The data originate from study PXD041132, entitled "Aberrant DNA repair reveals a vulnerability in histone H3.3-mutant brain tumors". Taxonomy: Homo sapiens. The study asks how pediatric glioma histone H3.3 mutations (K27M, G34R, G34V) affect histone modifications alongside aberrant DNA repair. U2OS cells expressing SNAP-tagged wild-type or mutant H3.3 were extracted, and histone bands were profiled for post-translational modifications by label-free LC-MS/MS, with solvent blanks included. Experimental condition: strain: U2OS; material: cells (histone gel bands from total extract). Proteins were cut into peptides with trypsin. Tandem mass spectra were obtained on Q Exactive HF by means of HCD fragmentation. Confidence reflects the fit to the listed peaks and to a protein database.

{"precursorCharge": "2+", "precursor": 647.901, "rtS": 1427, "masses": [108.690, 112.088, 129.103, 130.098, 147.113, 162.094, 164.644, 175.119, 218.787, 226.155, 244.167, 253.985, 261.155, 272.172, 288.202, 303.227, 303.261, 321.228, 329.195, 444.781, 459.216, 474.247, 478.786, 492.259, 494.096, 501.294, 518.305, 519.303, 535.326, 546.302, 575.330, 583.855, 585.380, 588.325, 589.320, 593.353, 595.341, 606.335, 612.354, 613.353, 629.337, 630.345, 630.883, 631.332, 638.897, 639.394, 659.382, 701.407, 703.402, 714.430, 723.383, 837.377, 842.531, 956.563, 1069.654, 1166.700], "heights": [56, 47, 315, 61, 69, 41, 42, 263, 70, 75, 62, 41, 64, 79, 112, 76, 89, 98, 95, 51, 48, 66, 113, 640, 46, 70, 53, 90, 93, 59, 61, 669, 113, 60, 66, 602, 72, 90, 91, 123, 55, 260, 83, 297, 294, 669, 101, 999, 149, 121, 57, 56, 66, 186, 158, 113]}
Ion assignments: [(112.088, "immonium R-NH3"), (175.119, "y_1"), (226.155, "b_2"), (272.172, "y_2"), (321.228, "b_3-H2O"), (478.786, "y_8^2"), (535.326, "y_9^2"), (583.855, "y_10^2"), (585.380, "y_5"), (638.897, "parent-H2O^2"), (639.394, "parent-NH3^2"), (714.430, "y_6"), (956.563, "y_8"), (1069.654, "y_9"), (1166.700, "y_10")]
Possible sequences:
1) KPLNKEGKKPR [99%]
Elemental formula: C57H103N19O15; Taxon: Homo sapiens; Observed mass: 1293.787 Da